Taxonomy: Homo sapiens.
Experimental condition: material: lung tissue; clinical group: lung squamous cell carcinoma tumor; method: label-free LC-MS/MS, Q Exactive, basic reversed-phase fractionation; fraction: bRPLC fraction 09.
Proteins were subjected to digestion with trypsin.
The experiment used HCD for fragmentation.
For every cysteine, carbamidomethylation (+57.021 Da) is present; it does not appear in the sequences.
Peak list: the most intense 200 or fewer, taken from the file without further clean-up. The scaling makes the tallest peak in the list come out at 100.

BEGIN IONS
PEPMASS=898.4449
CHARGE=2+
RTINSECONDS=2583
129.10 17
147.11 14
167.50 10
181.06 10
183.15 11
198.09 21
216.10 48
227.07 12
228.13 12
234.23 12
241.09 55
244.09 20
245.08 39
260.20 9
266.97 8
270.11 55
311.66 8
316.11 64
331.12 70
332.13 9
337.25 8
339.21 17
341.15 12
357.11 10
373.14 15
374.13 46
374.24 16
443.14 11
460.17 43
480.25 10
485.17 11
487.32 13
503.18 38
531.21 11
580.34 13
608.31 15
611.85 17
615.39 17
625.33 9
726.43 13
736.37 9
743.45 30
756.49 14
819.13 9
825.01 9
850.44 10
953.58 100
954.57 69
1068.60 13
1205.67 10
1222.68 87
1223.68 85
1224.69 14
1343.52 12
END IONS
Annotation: 147.11 = y1 | 260.20 = y2 | 374.24 = y3 | 487.32 = y4 | 615.39 = y5 | 743.45 = y6 | 953.58 = y8 | 1068.60 = y9 | 1222.68 = y11 | 611.85 = y11(2+) | 374.13 = b3 | 503.18 = b4 | 129.10 = y1-H2O | 726.43 = y6-NH3 | 1205.67 = y11-NH3 | 241.09 = b2-H2O | 357.11 = b3-NH3 | 485.17 = b4-H2O | 216.10 = int(QD-CO) | 227.07 = int(DE-H2O) | 228.13 = int(LN) | 244.09 = int(QD) | 245.08 = int(DE) | 270.11 = int(PGD) | 316.11 = int(DEA) | 339.21 = int(PIQ) | 341.15 = int(APGD) | 373.14 = int(QDE) | 480.25 = int(PGDPI) | 580.34 = int(PIQQL) | 954.57 = y8 M+1 | 1223.68 = y11 M+1 | 1224.69 = y11 M+2
Proposed peptides: {"(carb)-SQDEAPGDPIQQLNLK": 0.99}
PTMs: carbamylation on the N-terminus; Monoisotopic mass: 1794.8748 Da; Source protein: Fermitin family homolog 3 (FERMT3, Q86UX7); Taxon: Homo sapiens; Measured neutral mass: 1794.875 Da